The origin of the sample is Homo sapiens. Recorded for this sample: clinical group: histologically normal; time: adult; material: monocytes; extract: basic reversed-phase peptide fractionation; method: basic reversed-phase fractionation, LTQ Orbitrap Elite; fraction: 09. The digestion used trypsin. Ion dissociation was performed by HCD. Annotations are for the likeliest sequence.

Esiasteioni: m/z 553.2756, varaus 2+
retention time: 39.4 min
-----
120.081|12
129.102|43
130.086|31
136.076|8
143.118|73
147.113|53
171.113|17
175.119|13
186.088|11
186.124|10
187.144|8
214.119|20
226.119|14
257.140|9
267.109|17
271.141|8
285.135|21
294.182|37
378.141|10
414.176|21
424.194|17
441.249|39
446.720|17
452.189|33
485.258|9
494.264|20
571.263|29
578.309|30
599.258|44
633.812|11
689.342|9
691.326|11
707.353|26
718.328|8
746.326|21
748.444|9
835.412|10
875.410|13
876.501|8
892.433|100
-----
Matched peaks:
* 147.11 = y1
* 294.18 = y2
* 441.25 = y3
* 578.31 = y4
* 707.35 = y5
* 835.41 = y6
* 892.43 = y7
* 446.72 = y7^2+
* 214.12 = b2
* 271.14 = b3
* 129.10 = y1-18
* 130.09 = y1-17
* 689.34 = y5-18
* 875.41 = y7-17
* 186.12 = a2
* 143.12 = int(IG-28)
* 171.11 = int(IG)
* 186.09 = int(GQ)
* 257.14 = int(HF-28)
* 267.11 = int(EH)
* 285.14 = int(HF)
* 414.18 = int(EHF)
* 452.19 = int(GQEH)
* 120.08 = imm F
Proposed peptide: (+43.01)-GIGQEHFFK
Certainty: 0.99
Other possibilities: n/a
Modified residues: carbamylation on the N-terminus; Elemental formula: C51H72N14O14; Precursor error: +1.3 ppm; Share of listed intensity explained: 73%; Backbone bonds with an ion: 7 of 8; From protein: A-kinase anchor protein 8 (AKAP8, O43823); Residues: 466-474; Species: Homo sapiens; Neutral mass: 1104.537 Da